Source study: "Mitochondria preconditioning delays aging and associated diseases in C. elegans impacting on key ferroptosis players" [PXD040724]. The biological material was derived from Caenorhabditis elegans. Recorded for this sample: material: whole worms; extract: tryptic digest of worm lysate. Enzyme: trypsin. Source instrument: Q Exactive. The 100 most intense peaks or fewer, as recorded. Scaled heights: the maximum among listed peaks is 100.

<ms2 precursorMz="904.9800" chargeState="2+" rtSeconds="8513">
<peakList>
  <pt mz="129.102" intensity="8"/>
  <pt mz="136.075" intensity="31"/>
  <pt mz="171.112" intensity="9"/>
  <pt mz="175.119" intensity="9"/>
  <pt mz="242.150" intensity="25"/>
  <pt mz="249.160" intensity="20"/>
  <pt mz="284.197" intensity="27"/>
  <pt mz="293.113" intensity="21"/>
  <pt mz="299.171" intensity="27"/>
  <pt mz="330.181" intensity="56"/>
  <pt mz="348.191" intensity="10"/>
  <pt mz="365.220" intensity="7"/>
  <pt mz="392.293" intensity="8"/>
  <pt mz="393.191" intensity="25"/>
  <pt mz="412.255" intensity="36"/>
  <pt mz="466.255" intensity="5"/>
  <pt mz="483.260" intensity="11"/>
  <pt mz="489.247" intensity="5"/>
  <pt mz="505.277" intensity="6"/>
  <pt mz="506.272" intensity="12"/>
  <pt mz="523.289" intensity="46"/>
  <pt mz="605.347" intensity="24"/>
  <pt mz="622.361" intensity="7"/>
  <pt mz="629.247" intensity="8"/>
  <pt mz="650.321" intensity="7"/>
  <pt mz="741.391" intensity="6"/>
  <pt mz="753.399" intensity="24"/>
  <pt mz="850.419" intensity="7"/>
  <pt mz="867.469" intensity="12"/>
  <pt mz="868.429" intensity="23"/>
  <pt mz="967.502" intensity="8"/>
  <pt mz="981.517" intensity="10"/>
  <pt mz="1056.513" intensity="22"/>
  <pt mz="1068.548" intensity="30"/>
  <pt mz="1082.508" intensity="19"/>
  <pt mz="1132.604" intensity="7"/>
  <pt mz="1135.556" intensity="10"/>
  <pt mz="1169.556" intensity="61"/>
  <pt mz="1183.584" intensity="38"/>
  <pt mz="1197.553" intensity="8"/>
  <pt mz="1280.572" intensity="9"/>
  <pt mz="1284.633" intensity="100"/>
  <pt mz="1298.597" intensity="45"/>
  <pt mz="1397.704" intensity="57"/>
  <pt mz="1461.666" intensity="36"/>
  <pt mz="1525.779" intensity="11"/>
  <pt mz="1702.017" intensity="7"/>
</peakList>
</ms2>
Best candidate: IGIQLTDSNYVVLSMR
Match confidence: 99%
Mods: none
Formula: C79H133N21O25S
Precursor error: -2.6 ppm
Explained intensity: 49%
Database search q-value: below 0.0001
Protein's organism: Caenorhabditis elegans
Observed mass: 1807.945 Da
Annotation:
mz,ion
136.075,imm Y
171.112,b2
175.119,y1
242.150,int. IQ
284.197,b3
299.171,int. GIQ
393.191,y3
412.255,b4
489.247,y4-NH3
506.272,y4
605.347,y5
867.469,y7
981.517,y8
1068.548,y9
1183.584,y10
1284.633,y11
1397.704,y12
1525.779,y13
Another precursor seems to contribute: FSLYESDVDMVGTAFK/2 at m/z 904.93, with b3 348.191, y3 365.220, y5 523.289, y7 753.399, y11 1169.556, y12 1298.597